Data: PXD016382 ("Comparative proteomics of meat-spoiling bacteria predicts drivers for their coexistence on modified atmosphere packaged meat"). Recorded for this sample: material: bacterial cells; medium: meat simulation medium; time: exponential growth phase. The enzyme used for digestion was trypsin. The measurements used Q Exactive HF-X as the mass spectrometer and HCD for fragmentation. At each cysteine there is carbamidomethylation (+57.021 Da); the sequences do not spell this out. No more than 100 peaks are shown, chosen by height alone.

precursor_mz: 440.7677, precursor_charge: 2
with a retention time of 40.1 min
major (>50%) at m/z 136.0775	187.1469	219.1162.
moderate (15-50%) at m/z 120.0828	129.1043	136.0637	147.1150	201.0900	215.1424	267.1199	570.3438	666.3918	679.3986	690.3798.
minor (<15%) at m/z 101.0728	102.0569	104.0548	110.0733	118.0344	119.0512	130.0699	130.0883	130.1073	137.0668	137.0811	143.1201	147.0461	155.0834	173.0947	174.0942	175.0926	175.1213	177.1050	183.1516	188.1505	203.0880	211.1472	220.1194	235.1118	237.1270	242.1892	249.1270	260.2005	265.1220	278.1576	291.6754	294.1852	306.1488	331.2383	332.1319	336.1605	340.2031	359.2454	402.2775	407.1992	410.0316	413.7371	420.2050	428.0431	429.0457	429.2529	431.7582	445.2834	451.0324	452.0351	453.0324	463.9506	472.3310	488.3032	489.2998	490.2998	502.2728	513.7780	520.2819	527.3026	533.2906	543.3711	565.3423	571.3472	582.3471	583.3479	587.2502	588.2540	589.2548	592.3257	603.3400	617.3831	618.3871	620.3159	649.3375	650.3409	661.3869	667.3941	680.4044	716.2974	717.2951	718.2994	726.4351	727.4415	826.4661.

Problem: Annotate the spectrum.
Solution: y1+ +K (147.1150), y2+ +L (260.2005), y3+ +A (331.2383), y4+ +A (402.2775), y5+ +Y (565.3423), y6+ +T (666.3918), b2+ +TL (215.1424), y1-H2O+ (129.1043), y1-NH3+ (130.0883), y2-H2O+ (242.1892), a2+ (187.1469), p-H2O++ (431.7582), int(YAA) (306.1488), int(TYA) (336.1605), int(TYAA) (407.1992), imm. Y (136.0775), y1-H2O+ M+1 (130.1073), imm. Y M+1 (137.0811), a2+ M+1 (188.1505), y6+ M+1 (667.3941)

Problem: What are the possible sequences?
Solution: TLTYAALK
Est. probability: 99%
Looks chimeric with: YMAEFPHGQLK, 3+, precursor 440.89. Ions: y4+ (445.2834), y5+ (582.3471), y6+ (679.3986), y7+ (826.4661)